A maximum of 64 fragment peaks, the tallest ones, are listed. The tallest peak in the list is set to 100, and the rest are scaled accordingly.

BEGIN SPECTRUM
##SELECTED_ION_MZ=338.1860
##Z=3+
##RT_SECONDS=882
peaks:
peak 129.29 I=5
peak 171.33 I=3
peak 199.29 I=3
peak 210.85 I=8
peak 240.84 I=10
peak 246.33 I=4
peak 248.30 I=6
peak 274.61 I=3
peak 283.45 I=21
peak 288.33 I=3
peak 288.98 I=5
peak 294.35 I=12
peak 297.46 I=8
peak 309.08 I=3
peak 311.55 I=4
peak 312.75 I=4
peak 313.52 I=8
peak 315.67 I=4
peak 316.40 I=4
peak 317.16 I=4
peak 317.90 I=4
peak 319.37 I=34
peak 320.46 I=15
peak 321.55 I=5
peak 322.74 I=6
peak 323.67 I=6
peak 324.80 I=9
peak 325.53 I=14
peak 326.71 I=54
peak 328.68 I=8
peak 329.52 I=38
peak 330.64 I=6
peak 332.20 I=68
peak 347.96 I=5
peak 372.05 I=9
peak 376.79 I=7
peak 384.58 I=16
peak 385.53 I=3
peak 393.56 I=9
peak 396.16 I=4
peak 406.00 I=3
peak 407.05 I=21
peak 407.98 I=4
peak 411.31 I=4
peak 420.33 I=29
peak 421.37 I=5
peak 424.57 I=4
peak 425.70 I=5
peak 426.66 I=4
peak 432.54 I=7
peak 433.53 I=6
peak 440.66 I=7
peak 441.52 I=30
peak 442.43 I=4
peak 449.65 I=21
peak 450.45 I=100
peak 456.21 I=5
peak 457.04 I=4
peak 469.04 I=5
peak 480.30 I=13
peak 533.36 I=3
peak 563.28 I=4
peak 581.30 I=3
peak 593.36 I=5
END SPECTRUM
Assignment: INHDLTATK (near certain)
Modified residues: none | Monoisotopic mass: 1011.5349 Da | Precursor neutral mass: 1011.536 Da | Residues the ladder does not order: T8-K9
Assigned peaks: 248.30 y2 | 319.37 y3 | 420.33 y4 | 210.85 y4++ | 533.36 y5 | 324.80 y6++ | 393.56 y7++ | 450.45 y8++ | 480.30 b4 | 240.84 b4++ | 593.36 b5 | 332.20 precursor-H2O+++ | 421.37 y4 13C

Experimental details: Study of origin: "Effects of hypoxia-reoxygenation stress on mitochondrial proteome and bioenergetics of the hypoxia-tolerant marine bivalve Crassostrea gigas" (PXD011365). The sample was prepared from Magallana gigas. Experimental condition: material: gill mitochondria; extract: phosphoprotein-enriched mitochondrial proteins. Peptides were produced with trypsin as the protease. Frag. method: CID. MS2 resolution: low (0.5 m/z tolerance).